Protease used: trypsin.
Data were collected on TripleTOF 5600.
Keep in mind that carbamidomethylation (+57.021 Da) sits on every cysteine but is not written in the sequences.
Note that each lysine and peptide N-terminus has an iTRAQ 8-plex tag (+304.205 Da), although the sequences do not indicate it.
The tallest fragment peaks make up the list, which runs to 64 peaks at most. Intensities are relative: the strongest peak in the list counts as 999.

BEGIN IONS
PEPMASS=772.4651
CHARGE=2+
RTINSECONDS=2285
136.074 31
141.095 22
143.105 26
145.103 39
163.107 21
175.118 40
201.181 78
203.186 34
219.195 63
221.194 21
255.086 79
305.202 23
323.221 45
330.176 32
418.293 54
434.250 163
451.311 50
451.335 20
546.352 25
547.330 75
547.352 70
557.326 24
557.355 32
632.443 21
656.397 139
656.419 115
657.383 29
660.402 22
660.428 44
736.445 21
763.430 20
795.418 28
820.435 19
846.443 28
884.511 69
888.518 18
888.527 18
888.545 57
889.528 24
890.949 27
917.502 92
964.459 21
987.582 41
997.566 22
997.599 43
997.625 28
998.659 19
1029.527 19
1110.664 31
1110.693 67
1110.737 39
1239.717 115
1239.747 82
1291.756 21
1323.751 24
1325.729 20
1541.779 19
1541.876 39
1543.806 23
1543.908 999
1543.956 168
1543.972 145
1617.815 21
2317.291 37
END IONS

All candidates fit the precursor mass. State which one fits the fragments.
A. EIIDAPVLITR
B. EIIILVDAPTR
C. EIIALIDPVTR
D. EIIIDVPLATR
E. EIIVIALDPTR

Which one? D, EIIIDVPLATR. Looking at matched b and y ions, we get 7 for A, 7 for B, 7 for C, 9 for D and 7 for E.

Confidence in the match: almost certain, 99%
Peak identities:
- y1 +R, 175.118
- y6, 656.419
- y8 +ID, 884.511
- y9 +I, 997.599
- y10 +I, 1110.693
- b1 +E, 434.250
- b2 +I, 547.330
- b3 +I, 660.428
- b5 +ID, 888.527
- b6 +V, 987.582
- y3-NH3, 330.176